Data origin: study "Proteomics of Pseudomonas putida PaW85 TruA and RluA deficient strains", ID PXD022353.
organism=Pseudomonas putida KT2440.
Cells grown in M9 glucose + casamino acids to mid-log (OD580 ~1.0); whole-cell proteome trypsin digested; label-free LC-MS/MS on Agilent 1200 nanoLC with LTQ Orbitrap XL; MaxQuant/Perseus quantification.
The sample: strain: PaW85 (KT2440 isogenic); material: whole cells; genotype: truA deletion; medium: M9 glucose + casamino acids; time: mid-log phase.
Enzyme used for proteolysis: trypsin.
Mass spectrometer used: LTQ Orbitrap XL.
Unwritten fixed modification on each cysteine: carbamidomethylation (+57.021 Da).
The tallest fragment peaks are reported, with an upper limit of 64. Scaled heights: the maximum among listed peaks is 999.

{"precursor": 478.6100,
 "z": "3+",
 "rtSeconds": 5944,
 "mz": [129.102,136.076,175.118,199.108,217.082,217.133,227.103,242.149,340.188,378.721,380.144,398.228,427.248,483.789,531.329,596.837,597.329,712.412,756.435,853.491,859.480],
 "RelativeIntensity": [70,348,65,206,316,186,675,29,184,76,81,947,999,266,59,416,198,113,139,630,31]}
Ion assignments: 175.118 y1 +R, 531.329 y4 +KVE, 756.435 y6 +PQ, 378.721 y6^2, 853.491 y7 +P, 427.248 y7^2, 483.789 y8^2 +L, 596.837 y10^2 +PE, 398.228 y10^3, 242.149 b3 +AGL, 199.108 internal-PE-28, 227.103 internal-PE, 340.188 internal-LPE
Proposed sequence: AGLPELPPQKVER (near certain)
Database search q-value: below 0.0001 | Organism: Pseudomonas putida | Residues the ladder does not order: A1-L3, P4-E5, P8-Q9, K10-E12